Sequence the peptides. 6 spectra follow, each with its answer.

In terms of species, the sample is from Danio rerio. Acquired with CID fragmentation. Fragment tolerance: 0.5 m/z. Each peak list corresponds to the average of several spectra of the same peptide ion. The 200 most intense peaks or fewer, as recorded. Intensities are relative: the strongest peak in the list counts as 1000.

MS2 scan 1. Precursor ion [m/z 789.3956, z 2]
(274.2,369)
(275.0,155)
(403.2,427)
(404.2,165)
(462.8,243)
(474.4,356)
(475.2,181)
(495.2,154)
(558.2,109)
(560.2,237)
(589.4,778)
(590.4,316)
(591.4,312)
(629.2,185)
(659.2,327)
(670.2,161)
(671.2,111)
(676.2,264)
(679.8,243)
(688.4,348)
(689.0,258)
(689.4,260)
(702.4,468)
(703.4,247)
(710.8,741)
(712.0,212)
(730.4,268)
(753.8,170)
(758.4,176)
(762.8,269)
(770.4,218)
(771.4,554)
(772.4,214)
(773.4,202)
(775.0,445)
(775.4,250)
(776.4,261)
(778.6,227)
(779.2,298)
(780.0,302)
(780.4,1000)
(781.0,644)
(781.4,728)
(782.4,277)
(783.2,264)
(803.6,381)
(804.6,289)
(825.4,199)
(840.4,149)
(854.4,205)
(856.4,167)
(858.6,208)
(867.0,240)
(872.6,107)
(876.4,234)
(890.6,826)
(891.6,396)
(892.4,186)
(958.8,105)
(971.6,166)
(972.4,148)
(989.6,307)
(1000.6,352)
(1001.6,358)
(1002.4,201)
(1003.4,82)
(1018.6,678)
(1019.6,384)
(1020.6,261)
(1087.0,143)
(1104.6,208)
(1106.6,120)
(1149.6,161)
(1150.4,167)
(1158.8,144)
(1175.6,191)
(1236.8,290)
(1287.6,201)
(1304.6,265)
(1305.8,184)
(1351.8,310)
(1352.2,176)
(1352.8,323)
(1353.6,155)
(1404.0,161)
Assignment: IIDSMQSTLDAEVR
Assignment confidence: 99%
PTMs: none
Matched peaks: 780.4 (precursor-H2O++) | 890.6 (y8) | 589.4 (y5) | 1018.6 (y9) | 702.4 (y6) | 403.2 (y3) | 891.6 (y8 13C) | 1019.6 (y9 13C) | 803.6 (y7) | 274.2 (y2) | 474.4 (y4) | 688.4 (b6) | 590.4 (y5 13C) | 1351.8 (y12) | 989.6 (b9) | 1236.8 (y11) | 1304.6 (b12) | 775.4 (b7) | 703.4 (y6 13C) | 560.2 (b5) | 876.4 (b8) | 1104.6 (b10) | 858.6 (b8-H2O) | 1287.6 (b12-NH3) | 1175.6 (b11) | 758.4 (b7-NH3) | 971.6 (b9-H2O) | 404.2 (y3 13C) | 1149.6 (y10)

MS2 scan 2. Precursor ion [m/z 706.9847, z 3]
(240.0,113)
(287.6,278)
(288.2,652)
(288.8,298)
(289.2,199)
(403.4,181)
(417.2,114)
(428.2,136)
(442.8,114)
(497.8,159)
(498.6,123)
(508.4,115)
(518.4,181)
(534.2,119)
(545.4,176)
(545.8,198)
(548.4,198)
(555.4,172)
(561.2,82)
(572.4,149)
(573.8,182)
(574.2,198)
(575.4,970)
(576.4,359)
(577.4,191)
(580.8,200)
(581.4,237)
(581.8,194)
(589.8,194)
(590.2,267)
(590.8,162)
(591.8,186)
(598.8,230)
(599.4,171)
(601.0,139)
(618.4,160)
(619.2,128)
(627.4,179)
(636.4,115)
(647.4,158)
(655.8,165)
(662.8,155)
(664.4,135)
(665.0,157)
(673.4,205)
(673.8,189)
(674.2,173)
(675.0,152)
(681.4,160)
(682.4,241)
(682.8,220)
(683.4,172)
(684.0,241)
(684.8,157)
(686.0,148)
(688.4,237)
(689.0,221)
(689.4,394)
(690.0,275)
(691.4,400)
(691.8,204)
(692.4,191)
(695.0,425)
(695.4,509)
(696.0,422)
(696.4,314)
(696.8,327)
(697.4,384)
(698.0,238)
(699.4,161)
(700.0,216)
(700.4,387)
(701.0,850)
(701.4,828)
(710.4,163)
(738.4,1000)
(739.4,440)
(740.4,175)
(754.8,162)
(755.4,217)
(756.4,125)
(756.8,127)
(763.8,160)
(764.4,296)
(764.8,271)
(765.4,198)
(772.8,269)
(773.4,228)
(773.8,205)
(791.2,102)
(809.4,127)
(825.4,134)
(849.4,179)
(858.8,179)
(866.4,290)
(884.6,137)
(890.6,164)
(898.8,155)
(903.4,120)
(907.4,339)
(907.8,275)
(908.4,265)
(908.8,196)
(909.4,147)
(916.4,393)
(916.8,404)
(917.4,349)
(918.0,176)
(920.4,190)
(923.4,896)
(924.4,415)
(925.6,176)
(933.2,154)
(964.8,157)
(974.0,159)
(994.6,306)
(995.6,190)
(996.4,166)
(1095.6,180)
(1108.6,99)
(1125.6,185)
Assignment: QKFEEM[Oxidation]QSTAGQYGDDLR
Assignment confidence: 99%
PTMs: oxidation on M6
Matched peaks: 738.4 (y6) | 575.4 (y5) | 923.4 (y8) | 701.0 (precursor-H2O+++) | 288.2 (y2) | 739.4 (y6 13C) | 924.4 (y8 13C) | 916.8 (b16++) | 691.4 (b12++) | 576.4 (y5 13C) | 994.6 (y9) | 866.4 (y7) | 598.8 (b10++) | 548.4 (y10++) | 995.6 (y9 13C) | 591.8 (y11++) | 1125.6 (b9) | 518.4 (y4) | 403.4 (y3) | 1095.6 (y10) | 627.4 (b11++) | 497.8 (y9++) | 809.4 (b6)

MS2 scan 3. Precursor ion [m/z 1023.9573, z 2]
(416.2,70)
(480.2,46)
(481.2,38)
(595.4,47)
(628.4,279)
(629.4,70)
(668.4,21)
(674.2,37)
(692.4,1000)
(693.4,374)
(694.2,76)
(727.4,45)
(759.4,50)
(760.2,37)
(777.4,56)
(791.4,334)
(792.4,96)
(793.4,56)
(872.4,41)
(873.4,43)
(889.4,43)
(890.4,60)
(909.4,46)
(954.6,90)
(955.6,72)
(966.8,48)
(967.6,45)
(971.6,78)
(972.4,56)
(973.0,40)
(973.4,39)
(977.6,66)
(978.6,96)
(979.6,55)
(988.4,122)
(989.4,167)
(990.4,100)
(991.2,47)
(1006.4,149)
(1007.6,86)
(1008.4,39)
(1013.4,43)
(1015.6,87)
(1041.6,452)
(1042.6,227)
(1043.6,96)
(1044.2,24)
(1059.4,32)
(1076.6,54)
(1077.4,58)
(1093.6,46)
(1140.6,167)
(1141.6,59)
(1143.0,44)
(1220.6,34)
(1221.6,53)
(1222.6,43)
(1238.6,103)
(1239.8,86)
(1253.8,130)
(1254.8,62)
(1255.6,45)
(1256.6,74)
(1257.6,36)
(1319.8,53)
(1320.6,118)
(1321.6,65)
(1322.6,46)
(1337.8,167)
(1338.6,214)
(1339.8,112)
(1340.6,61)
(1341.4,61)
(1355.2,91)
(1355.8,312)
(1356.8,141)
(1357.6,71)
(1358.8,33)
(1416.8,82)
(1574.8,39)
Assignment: DNQDGTYLVSYVPDM[Oxidation]TGR
Assignment confidence: 99%
PTMs: oxidation on M15
Matched peaks: 692.4 (y6) | 1041.6 (y9) | 693.4 (y6 13C) | 791.4 (y7) | 1355.8 (b12) | 1042.6 (y9 13C) | 1338.6 (b12-NH3) | 1140.6 (y10) | 989.4 (b9-NH3) | 1337.8 (b12-H2O) | 1006.4 (b9) | 1356.8 (b12 13C) | 1253.8 (y11) | 988.4 (b9-H2O) | 1238.6 (b11-H2O) | 990.4 (b9-NH3 13C) | 792.4 (y7 13C) | 978.6 (a9) | 954.6 (y8) | 1007.6 (b9 13C) | 1416.8 (y12) | 1256.6 (b11) | 1254.8 (y11 13C) | 890.4 (b8-NH3) | 1141.6 (y10 13C) | 777.4 (b7-NH3) | 1076.6 (b10-NH3) | 595.4 (y5) | 480.2 (y4) | 1093.6 (b10) | 889.4 (b8-H2O) | 1574.8 (y14) | 1257.6 (b11 13C)

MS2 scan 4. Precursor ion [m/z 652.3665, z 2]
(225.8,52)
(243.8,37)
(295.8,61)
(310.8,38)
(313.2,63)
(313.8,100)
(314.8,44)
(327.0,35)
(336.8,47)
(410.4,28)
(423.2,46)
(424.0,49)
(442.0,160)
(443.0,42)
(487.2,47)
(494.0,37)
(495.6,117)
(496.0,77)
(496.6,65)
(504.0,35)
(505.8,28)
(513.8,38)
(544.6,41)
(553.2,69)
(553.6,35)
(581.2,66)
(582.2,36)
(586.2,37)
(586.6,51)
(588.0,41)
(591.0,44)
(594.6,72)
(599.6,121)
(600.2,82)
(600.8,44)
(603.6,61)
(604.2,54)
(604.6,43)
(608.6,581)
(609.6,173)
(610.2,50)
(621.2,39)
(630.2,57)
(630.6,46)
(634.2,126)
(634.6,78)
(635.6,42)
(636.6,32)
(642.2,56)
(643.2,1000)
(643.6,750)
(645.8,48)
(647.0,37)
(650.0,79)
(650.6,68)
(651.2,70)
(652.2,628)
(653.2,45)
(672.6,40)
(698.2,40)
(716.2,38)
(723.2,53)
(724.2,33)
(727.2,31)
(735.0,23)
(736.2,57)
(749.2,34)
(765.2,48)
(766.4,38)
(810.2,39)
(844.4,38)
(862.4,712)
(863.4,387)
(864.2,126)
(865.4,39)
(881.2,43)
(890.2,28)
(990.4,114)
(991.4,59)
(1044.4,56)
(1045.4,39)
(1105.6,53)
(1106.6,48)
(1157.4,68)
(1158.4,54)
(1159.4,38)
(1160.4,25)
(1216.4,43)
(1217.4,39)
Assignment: PTDKPLASAYLK
Assignment confidence: 99%
PTMs: none
Matched peaks: 643.2 (precursor-H2O++) | 862.4 (y8) | 863.4 (y8 13C) | 442.0 (b4) | 634.2 (b6-H2O or y6-H2O) | 495.6 (y9++) | 990.4 (y9) | 313.8 (b3) | 1157.4 (b11) | 581.2 (y5) | 991.4 (y9 13C) | 1044.4 (b10) | 1158.4 (b11 13C) | 723.2 (b7) | 424.0 (b4-H2O) | 765.2 (y7) | 443.0 (b4 13C) | 810.2 (b8) | 1045.4 (b10 13C) | 844.4 (y8-H2O) | 724.2 (b7 13C)

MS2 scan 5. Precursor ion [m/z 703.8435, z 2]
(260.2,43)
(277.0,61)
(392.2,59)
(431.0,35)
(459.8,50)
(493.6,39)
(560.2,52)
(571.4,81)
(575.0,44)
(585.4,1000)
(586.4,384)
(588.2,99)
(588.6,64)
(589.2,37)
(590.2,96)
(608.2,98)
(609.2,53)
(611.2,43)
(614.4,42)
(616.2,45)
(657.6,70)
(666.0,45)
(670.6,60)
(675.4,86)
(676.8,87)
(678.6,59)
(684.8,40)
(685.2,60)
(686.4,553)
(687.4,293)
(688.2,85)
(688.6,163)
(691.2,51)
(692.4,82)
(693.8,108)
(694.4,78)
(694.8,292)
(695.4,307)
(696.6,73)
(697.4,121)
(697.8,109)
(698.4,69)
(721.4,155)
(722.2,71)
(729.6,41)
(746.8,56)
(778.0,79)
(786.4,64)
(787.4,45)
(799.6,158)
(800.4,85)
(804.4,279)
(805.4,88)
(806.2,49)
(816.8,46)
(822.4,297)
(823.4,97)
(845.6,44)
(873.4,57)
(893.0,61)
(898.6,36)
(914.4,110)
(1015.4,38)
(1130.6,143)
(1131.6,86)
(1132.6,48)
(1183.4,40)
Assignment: FEDTDLTPGGNLK
Assignment confidence: 99%
PTMs: none
Matched peaks: 585.4 (y6) | 686.4 (y7) | 586.4 (y6 13C) | 822.4 (b7) | 687.4 (y7 13C) | 694.8 (precursor-H2O++) | 804.4 (b7-H2O) | 799.6 (y8) | 721.4 (b6) | 1130.6 (y11) | 914.4 (y9) | 608.2 (b5) | 823.4 (b7 13C) | 590.2 (b5-H2O) | 805.4 (b7-H2O 13C) | 1131.6 (y11 13C) | 800.4 (y8 13C) | 392.2 (b3) | 260.2 (y2) | 1015.4 (b10-H2O)

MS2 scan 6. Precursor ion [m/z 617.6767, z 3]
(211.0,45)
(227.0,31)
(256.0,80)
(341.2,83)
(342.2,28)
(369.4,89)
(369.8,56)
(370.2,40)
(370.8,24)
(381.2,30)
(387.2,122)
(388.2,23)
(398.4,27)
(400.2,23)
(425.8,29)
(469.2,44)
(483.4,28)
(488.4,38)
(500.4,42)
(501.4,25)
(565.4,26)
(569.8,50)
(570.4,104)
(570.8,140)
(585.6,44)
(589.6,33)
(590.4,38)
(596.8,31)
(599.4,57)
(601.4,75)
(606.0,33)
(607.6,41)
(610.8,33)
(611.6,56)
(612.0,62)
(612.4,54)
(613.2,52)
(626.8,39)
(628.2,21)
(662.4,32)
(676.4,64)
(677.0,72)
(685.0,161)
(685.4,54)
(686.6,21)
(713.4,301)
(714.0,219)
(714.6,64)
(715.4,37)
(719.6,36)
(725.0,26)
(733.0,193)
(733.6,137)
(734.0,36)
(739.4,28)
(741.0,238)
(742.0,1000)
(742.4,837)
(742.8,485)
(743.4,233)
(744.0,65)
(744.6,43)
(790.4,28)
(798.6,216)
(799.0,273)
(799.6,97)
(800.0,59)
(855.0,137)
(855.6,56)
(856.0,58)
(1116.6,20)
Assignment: AALLGGSTMLISHVLPDR
Assignment confidence: 99%
PTMs: none
Matched peaks: 742.0 (y14++) | 713.4 (y13++) | 798.6 (y15++) | 733.0 (b15++ or y14-H2O++) | 685.0 (y12++) | 570.8 (y16+++) | 855.0 (y16++) | 387.2 (y3) | 570.4 (b7) | 369.4 (b4) | 256.0 (b3) | 599.4 (y5) | 500.4 (y4) | 388.2 (y3 13C)